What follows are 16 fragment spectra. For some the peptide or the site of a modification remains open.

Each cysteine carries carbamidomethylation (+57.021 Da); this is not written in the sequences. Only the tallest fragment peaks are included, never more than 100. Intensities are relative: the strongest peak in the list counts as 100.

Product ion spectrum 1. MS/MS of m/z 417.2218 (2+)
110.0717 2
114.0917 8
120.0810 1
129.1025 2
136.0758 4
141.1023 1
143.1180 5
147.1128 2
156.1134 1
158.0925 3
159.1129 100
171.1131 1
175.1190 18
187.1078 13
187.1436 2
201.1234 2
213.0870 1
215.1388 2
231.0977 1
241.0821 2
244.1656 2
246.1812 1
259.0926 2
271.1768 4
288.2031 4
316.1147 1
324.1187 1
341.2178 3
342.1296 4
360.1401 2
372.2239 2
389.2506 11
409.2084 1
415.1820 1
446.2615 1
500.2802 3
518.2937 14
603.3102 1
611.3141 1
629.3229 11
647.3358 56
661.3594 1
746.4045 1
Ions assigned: 175.1190 (y(1)); 288.2031 (y(2)); 389.2506 (y(3)); 518.2937 (y(4)); 647.3358 (y(5)); 746.4045 (y(6)); 187.1078 (b(2)); 158.0925 (y(1)-NH3); 271.1768 (y(2)-NH3); 372.2239 (y(3)-NH3); 500.2802 (y(4)-H2O); 629.3229 (y(5)-H2O); 159.1129 (a(2)); 187.1436 (int. TL-CO); 213.0870 (int. ET-H2O); 215.1388 (int. TL); 231.0977 (int. ET); 241.0821 (int. EE-H2O); 259.0926 (int. EE); 342.1296 (int. EET-H2O); 360.1401 (int. EET)
Shortlist: {"SVEETLR": "95%"}

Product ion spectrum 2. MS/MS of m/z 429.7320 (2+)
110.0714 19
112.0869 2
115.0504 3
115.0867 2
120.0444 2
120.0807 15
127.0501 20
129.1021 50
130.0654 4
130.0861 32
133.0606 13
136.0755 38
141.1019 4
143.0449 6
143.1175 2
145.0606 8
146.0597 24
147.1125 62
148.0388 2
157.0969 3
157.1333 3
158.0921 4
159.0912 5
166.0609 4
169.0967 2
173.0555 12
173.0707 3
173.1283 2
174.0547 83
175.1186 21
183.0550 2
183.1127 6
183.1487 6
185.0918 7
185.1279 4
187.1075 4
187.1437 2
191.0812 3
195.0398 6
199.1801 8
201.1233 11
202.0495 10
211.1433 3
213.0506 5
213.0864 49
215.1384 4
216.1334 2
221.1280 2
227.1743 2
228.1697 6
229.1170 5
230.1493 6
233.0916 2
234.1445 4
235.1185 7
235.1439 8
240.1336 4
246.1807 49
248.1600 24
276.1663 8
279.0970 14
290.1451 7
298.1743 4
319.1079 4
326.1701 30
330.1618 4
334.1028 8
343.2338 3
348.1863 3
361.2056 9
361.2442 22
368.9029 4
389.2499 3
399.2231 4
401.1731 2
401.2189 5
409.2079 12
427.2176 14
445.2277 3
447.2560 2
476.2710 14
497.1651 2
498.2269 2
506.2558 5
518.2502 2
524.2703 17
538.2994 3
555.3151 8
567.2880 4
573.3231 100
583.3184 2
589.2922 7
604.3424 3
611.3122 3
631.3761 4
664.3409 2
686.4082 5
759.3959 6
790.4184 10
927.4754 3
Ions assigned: 147.1125 (y(1)); 248.1600 (y(2)); 361.2442 (y(3)); 476.2710 (y(4)); 573.3231 (y(5)); 686.4082 (y(6)); 401.2189 (y(7)++); 173.0555 (b(2)); 129.1021 (y(1)-H2O); 130.0861 (y(1)-NH3); 230.1493 (y(2)-H2O); 343.2338 (y(3)-H2O); 555.3151 (y(5)-H2O); 145.0606 (a(2)); 326.1701 (int. DIP); 427.2176 (int. PDLT)
Shortlist: {"GDIPDLTK": "98%"}

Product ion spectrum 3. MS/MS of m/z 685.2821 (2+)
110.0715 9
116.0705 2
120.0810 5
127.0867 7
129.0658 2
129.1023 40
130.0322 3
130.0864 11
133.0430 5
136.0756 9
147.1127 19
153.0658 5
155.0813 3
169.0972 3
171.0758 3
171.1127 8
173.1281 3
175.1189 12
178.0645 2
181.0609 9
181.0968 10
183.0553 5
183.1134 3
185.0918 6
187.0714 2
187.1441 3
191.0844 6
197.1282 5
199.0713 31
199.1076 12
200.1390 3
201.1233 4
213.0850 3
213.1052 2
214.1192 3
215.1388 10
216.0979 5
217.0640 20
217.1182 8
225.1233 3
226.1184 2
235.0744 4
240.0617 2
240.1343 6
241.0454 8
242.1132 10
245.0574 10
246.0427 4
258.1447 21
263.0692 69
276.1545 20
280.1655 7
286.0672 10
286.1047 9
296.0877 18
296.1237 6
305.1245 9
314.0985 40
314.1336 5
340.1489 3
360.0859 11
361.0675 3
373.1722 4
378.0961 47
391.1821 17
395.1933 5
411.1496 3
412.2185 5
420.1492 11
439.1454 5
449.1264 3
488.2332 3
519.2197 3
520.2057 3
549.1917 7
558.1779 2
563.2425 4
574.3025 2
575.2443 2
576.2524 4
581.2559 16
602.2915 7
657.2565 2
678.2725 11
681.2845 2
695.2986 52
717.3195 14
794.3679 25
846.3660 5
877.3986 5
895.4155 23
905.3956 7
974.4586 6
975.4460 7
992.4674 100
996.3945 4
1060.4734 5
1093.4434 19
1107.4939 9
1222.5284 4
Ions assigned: none made
Shortlist: unknown

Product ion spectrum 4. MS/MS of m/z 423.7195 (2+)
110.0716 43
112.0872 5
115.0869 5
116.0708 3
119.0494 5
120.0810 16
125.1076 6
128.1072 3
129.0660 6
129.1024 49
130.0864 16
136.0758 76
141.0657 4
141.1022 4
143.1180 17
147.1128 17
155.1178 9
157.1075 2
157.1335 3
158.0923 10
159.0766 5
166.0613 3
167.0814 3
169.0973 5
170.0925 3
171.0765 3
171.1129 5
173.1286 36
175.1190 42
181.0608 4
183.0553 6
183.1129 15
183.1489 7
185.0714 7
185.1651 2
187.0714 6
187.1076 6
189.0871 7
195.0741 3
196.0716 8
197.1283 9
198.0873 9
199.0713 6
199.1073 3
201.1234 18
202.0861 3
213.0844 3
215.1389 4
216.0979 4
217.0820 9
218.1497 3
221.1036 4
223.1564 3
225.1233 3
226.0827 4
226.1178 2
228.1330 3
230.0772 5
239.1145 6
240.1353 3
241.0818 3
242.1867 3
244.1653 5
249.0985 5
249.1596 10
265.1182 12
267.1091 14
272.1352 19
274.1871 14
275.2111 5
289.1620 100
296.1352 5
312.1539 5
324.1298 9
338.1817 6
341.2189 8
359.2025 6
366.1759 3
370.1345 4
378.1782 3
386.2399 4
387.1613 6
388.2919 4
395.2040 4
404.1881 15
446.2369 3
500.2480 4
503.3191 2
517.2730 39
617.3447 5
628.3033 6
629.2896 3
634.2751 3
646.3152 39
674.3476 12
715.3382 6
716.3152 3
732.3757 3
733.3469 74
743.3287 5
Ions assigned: 175.1190 (y(1)); 289.1620 (y(2)); 404.1881 (y(3)); 517.2730 (y(4)); 646.3152 (y(5)); 733.3469 (y(6)); 201.1234 (b(2)); 157.1075 (y(1)-H2O); 158.0923 (y(1)-NH3); 272.1352 (y(2)-NH3); 387.1613 (y(3)-NH3); 500.2480 (y(4)-NH3); 628.3033 (y(5)-H2O); 629.2896 (y(5)-NH3); 715.3382 (y(6)-H2O); 716.3152 (y(6)-NH3); 183.1129 (b(2)-H2O); 312.1539 (b(3)-H2O); 173.1286 (a(2)); 189.0871 (int. SE-CO); 199.0713 (int. SE-H2O); 217.0820 (int. SE); 230.0772 (int. DN); 112.0872 (Imm-R-NH3)
Shortlist: {"LSELDNR": "95%"}

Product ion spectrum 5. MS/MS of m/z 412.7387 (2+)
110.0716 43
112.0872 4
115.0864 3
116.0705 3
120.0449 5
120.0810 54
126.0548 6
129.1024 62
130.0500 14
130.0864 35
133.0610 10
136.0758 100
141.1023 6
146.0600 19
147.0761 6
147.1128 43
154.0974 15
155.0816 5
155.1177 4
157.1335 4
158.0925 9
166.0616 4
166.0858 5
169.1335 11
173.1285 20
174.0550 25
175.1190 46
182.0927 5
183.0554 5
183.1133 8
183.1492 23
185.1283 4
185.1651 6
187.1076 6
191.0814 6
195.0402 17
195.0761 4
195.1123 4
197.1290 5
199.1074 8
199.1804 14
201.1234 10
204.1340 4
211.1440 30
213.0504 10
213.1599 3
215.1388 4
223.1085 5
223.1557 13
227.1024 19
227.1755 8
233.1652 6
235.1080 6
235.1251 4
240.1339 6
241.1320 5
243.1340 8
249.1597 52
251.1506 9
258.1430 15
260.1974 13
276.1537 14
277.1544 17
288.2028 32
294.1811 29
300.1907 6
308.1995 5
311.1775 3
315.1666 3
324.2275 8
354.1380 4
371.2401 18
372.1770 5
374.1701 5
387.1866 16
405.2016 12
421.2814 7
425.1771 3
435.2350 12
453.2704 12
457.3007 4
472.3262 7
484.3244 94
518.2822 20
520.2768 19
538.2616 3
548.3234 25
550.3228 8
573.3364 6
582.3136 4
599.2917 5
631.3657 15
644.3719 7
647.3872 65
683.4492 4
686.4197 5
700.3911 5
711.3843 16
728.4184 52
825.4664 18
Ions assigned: none made
Shortlist: no peptide assigned

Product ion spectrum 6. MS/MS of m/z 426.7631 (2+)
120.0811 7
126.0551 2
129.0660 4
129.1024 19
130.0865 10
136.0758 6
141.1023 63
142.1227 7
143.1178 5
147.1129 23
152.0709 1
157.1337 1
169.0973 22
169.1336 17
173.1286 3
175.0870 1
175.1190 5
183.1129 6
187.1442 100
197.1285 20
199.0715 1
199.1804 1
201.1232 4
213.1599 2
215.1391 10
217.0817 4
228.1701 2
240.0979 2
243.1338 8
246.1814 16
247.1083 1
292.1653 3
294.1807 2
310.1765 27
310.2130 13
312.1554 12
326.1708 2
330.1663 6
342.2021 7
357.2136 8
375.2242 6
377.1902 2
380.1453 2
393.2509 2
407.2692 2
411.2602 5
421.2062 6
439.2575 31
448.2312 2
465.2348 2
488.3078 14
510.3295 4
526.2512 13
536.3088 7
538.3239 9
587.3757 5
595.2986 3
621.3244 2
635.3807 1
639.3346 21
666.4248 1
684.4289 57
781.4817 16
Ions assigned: 147.1129 (y(1)); 246.1814 (y(2)); 375.2242 (y(3)); 488.3078 (y(4)); 587.3757 (y(5)); 684.4289 (y(6)); 781.4817 (y(7)); 169.0973 (b(2)); 129.1024 (y(1)-H2O); 130.0865 (y(1)-NH3); 228.1701 (y(2)-H2O); 357.2136 (y(3)-H2O); 666.4248 (y(6)-H2O); 141.1023 (a(2)); 294.1807 (int. PPV); 310.2130 (int. PVL); 342.2021 (int. VLE); 439.2575 (int. PVLE); 536.3088 (int. PPVLE); 538.3239 (int. PVLEV); 635.3807 (int. PPVLEV)
Shortlist: {"APPVLEVK": "99%"}

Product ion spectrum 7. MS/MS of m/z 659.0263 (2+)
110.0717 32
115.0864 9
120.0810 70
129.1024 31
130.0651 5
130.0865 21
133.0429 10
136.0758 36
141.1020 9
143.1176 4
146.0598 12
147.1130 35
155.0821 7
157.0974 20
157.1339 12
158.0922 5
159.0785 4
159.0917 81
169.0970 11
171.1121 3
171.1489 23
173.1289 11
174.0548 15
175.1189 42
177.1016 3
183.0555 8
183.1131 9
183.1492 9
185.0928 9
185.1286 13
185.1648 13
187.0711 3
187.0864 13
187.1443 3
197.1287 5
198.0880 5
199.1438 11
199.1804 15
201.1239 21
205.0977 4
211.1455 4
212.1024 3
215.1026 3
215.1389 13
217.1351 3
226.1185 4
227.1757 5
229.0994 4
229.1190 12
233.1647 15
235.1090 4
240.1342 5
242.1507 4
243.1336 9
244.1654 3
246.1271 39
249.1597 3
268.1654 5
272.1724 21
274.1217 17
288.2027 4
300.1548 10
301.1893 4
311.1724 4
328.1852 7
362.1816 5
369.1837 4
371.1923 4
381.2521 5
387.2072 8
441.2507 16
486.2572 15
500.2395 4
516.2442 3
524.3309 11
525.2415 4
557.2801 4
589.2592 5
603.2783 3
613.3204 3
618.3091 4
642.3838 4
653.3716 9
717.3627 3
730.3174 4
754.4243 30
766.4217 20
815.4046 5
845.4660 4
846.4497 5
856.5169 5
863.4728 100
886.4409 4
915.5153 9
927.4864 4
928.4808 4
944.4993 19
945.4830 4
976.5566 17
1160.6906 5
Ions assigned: none made
Shortlist: no peptide assigned

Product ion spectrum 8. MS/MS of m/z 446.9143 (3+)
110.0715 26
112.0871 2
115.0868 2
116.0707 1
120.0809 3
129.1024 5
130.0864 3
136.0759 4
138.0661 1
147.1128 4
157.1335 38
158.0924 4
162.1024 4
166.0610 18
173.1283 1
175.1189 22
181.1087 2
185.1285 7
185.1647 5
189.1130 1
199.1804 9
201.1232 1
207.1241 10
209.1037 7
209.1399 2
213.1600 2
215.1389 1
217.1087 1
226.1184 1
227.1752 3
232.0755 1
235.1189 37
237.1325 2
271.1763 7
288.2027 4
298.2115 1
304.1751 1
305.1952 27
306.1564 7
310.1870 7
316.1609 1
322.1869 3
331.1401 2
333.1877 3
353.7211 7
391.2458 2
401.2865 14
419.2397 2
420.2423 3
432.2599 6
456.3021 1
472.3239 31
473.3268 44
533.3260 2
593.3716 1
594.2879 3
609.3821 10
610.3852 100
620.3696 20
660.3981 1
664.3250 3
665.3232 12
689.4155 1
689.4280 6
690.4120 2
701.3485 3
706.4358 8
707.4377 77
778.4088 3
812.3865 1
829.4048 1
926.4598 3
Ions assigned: 175.1189 (y(1)); 322.1869 (y(2)); 701.3485 (y(6)); 829.4048 (y(7)); 926.4598 (y(8)); 213.1600 (b(2)); 158.0924 (y(1)-NH3); 304.1751 (y(2)-H2O); 812.3865 (y(7)-NH3); 185.1647 (a(2)); 110.0715 (Imm-H); 112.0871 (Imm-R-NH3); 120.0809 (Imm-F)
Shortlist: {"VIVTPQGAHNFR": "70%"}

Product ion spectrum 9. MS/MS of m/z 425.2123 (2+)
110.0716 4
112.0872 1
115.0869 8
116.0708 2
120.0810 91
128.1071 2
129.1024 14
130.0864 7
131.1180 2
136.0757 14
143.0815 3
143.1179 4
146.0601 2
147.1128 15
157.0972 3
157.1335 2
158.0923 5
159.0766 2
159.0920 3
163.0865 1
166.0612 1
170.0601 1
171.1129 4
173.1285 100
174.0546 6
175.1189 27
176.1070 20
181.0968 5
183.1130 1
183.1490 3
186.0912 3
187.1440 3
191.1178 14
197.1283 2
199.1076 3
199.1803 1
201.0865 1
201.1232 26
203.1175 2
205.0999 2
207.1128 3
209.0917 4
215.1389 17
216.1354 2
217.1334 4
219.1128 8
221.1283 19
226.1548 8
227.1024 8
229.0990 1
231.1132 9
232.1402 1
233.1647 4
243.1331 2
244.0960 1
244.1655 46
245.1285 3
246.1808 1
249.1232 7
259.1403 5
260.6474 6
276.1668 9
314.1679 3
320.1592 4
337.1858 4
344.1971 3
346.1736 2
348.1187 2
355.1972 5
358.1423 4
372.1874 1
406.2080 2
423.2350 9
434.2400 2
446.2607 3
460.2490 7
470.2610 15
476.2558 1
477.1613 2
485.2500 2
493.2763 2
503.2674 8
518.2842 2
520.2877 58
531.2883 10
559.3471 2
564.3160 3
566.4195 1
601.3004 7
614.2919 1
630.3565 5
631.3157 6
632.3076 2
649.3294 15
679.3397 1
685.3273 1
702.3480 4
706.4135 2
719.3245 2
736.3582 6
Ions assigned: 147.1128 (y(1)); 244.1655 (y(2)); 470.2610 (y(4)); 601.3004 (y(5)); 702.3480 (y(6)); 249.1232 (b(2)); 129.1024 (y(1)-H2O); 130.0864 (y(1)-NH3); 226.1548 (y(2)-H2O); 355.1972 (y(3)-H2O); 685.3273 (y(6)-NH3); 231.1132 (b(2)-H2O); 221.1283 (a(2)); 358.1423 (int. MPE); 120.0810 (Imm-F)
Shortlist: {"FTMPEPK": "80%"}

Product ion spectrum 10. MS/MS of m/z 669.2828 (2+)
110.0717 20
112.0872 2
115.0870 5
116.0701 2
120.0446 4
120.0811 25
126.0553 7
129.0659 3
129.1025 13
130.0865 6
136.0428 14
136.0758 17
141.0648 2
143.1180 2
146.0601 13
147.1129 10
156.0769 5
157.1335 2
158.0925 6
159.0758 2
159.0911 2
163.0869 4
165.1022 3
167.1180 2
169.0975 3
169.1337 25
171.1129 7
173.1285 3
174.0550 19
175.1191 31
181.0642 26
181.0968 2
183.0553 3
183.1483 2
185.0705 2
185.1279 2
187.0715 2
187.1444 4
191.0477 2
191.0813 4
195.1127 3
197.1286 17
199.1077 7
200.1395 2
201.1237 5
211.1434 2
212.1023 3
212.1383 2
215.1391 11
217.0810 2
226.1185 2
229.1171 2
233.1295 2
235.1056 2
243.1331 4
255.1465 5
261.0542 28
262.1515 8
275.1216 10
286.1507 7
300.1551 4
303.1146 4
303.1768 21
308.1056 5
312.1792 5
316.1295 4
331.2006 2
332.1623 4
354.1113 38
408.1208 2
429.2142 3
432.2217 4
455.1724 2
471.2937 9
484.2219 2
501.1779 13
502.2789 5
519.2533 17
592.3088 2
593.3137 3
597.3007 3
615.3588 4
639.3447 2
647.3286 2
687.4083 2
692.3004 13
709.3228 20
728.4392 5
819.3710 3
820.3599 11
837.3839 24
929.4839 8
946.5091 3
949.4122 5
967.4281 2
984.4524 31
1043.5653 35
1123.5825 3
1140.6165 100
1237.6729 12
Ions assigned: none made
Shortlist: no confident match

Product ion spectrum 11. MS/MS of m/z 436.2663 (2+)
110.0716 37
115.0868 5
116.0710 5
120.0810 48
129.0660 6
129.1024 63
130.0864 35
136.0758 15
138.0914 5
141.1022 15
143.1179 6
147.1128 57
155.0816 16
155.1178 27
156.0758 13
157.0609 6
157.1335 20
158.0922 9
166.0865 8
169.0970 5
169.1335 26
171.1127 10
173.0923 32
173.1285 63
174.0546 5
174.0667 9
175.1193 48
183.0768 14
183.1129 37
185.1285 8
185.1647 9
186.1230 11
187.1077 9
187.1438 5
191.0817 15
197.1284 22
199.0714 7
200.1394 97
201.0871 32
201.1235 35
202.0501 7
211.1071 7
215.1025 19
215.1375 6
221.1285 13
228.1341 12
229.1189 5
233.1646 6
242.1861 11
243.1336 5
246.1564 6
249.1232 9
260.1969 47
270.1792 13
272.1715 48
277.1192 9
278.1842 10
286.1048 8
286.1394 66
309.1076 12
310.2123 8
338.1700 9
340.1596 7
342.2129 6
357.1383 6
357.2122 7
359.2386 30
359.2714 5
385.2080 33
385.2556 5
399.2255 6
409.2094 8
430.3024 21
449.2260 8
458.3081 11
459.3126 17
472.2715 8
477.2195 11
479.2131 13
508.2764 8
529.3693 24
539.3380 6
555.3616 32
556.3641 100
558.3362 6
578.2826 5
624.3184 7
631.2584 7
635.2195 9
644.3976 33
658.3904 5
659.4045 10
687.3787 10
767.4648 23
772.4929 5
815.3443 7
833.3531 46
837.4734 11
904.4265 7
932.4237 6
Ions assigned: 147.1128 (y(1)); 260.1969 (y(2)); 430.3024 (y(4)); 529.3693 (y(5)); 644.3976 (y(6)); 228.1341 (b(2)); 129.1024 (y(1)-H2O); 130.0864 (y(1)-NH3); 242.1861 (y(2)-H2O); 211.1071 (b(2)-NH3); 200.1394 (a(2))
Shortlist: {"NLDVAVIK": "95%"}

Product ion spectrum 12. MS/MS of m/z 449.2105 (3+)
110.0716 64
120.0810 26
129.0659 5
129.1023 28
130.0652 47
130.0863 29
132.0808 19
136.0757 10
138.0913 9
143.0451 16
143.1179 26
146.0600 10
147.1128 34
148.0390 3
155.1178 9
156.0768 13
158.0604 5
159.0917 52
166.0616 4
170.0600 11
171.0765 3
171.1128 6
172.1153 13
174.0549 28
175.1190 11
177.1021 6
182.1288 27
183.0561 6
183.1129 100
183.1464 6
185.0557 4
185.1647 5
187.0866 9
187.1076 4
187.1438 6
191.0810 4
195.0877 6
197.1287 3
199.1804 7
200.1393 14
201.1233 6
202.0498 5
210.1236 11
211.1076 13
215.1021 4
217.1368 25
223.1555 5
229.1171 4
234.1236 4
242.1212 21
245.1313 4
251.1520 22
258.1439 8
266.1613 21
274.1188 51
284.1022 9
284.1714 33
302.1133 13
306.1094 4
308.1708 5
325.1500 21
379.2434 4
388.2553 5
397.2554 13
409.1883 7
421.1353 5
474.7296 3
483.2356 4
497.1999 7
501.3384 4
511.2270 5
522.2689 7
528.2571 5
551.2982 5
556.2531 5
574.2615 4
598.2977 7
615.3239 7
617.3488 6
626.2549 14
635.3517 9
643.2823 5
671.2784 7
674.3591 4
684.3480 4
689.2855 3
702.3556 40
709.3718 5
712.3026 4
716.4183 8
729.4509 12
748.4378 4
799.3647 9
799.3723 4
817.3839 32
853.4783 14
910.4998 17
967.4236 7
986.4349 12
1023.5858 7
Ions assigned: none made
Shortlist: no reliable match

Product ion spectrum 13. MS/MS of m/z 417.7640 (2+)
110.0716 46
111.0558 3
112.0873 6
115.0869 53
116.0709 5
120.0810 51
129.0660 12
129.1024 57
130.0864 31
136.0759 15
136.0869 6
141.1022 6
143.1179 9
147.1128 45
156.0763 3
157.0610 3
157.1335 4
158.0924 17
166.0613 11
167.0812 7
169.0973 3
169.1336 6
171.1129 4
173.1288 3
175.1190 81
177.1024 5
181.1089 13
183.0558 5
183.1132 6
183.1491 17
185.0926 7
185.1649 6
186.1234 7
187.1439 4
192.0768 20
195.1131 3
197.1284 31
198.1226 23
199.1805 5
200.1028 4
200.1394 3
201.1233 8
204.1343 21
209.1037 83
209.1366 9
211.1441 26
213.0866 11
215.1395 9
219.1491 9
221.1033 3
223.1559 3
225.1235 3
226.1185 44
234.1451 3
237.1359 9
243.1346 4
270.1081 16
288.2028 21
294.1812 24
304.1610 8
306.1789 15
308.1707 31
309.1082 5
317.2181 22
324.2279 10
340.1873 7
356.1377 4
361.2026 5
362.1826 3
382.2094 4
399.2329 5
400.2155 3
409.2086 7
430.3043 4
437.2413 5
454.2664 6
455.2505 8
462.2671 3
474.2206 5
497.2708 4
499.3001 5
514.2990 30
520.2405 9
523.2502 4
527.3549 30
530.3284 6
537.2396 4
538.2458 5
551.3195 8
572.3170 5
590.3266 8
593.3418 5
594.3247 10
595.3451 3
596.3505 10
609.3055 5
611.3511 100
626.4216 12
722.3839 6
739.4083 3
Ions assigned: 147.1128 (y(1)); 204.1343 (y(2)); 317.2181 (y(3)); 430.3043 (y(4)); 527.3549 (y(5)); 626.4216 (y(6)); 209.1037 (b(2)); 308.1707 (b(3)); 129.1024 (y(1)-H2O); 130.0864 (y(1)-NH3); 186.1234 (y(2)-H2O); 181.1089 (a(2)); 324.2279 (int. PLL); 110.0716 (Imm-H)
Shortlist: {"AHVPLLGK": "95%"}

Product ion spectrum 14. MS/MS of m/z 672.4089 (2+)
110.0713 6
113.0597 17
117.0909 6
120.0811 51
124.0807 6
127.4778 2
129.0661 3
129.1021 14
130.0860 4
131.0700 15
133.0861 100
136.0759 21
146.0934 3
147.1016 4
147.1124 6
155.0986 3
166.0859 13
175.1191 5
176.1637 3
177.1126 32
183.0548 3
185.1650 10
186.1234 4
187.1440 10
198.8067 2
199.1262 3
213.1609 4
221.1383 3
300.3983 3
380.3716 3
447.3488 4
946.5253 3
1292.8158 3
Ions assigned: none made
Shortlist: no peptide assigned

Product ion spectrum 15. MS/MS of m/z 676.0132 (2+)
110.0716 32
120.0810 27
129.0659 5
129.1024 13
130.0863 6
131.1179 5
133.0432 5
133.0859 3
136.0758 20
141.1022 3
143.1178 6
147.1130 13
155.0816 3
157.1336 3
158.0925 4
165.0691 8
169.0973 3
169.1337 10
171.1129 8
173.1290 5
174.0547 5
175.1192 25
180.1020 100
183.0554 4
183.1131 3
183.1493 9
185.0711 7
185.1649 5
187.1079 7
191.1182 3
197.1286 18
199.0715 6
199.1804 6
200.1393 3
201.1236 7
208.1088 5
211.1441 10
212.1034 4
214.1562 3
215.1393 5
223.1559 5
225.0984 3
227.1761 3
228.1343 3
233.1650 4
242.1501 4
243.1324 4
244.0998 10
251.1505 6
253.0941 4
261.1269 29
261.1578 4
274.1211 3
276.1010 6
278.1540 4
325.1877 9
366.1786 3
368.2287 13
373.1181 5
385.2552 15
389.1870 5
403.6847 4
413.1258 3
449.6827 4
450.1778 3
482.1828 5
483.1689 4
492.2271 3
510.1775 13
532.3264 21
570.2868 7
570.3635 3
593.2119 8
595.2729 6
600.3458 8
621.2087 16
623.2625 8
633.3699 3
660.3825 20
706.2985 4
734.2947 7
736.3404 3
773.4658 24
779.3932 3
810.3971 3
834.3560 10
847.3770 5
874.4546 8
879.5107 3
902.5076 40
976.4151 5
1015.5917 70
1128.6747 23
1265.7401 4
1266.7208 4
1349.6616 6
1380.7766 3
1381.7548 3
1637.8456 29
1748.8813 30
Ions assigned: none made
Shortlist: no peptide assigned

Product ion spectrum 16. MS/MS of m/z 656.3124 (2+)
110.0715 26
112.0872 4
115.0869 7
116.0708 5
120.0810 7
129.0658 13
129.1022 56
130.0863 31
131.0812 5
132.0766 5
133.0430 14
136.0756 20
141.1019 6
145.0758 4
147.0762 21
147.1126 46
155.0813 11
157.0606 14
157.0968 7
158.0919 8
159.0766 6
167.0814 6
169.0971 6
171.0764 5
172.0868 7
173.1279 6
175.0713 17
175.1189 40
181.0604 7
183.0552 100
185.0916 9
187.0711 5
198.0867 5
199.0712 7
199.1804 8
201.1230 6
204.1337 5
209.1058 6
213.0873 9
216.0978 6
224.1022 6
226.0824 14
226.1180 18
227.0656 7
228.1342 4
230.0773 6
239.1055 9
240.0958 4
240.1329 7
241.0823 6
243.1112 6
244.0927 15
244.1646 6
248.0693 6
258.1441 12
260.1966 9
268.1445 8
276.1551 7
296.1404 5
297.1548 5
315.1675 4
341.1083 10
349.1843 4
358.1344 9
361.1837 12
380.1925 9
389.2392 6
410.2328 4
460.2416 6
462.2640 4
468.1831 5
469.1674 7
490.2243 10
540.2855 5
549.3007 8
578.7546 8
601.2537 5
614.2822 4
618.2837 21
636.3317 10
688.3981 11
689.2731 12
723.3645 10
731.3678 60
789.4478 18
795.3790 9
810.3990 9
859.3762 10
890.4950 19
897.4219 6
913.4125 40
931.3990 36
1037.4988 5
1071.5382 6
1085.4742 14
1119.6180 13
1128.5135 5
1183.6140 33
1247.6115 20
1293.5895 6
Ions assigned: 147.1126 (y(1)); 260.1966 (y(2)); 688.3981 (y(6)); 789.4478 (y(7)); 890.4950 (y(8)); 175.0713 (b(2)); 129.1022 (y(1)-H2O); 130.0863 (y(1)-NH3); 157.0606 (b(2)-H2O); 244.0927 (b(3)-H2O); 147.0762 (a(2)); 133.0430 (Imm-C(cam))
Shortlist: {"SSSCTTSNNLIK": "95%"}

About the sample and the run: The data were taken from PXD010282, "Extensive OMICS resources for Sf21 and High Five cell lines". Species in the dataset: Spodoptera frugiperda and Trichoplusia ni. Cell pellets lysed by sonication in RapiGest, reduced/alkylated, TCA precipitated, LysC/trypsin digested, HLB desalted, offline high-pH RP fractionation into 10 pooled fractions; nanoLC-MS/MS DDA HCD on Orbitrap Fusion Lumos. Proteins were cut into peptides with trypsin. Peaks come from MaxQuant's processed lists, in which most multiply charged fragments are given as 1+.